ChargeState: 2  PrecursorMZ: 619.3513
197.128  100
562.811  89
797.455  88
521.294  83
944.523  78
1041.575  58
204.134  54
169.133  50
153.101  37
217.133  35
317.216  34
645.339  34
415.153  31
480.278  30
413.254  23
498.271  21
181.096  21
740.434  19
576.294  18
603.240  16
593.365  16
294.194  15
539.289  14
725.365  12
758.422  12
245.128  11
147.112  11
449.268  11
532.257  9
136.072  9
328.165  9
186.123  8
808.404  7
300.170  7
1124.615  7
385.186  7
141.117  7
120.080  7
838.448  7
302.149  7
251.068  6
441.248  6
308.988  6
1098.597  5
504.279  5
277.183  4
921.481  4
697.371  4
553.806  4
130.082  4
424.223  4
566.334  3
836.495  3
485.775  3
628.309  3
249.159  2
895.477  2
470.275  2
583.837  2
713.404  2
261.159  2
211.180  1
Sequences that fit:
1. (+26)-LGPFGFLYLGK	75%
2. something else	25%
Measured neutral mass: 1236.688 Da
Marked peaks: imm F (120.080) | y1+ (147.112) | a2+ (169.133) | y2-H2O+ (186.123) | b2+ (197.128) | y2+ (204.134) | int. PF-CO (217.133) | int. PF (245.128) | int. FL (261.159) | int. GPF (302.149) | y3+ (317.216) | a4+ (413.254) | int. FLY (424.223) | b4+ (441.248) | a5+ (470.275) | y4+ (480.278) | b5+ (498.271) | y9++ (521.294) | y5+ (593.365) | b6+ (645.339) | int. PFGFLY (725.365) | y6+ (740.434) | b7+ (758.422) | y7+ (797.455) | b8+ (921.481) | y8+ (944.523) | y9+ (1041.575) | y10+ (1098.597)

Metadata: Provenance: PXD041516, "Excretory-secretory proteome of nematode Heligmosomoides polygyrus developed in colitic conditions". Species of origin: Heligmosomoides polygyrus bakeri. Conditions of this sample: material: excretory-secretory products; time: L4 stage (6 days post infection). The sample was digested using trypsin. Recorded on LTQ Orbitrap Elite.